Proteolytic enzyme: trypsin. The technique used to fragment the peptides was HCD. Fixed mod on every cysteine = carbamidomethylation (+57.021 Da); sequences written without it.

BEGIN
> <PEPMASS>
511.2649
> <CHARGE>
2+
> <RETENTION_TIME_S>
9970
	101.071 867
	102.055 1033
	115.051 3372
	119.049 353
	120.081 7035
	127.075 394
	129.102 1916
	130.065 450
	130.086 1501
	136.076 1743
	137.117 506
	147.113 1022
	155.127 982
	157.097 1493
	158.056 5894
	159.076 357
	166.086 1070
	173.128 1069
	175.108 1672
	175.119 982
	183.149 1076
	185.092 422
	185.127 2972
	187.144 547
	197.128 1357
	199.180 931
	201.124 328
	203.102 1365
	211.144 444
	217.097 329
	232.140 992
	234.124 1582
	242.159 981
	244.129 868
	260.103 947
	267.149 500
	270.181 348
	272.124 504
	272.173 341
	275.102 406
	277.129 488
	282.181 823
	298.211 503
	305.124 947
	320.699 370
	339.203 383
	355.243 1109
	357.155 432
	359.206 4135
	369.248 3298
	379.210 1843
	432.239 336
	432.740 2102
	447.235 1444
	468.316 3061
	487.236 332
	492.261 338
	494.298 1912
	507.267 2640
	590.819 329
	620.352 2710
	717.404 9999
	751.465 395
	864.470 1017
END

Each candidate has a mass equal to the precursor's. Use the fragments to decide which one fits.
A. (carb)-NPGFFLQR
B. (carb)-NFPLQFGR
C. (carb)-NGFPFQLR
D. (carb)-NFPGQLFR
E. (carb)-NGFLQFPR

B: (carb)-NFPLQFGR. Matched b and y ion counts: 4 for A, 11 for B, 4 for C, 8 for D and 5 for E.

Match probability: 0.99
Peak labels:
m/z 101.071: imm(Q)
m/z 120.081: imm(F)
m/z 158.056: b1
m/z 175.119: y1
m/z 183.149: int(PL-CO)
m/z 211.144: int(PL)
m/z 232.140: y2
m/z 277.129: a2
m/z 305.124: b2
m/z 339.203: int(PLQ)
m/z 359.206: y6(2+)
m/z 379.210: y3
m/z 432.740: y7(2+)
m/z 507.267: y4
m/z 620.352: y5
m/z 717.404: y6
m/z 864.470: y7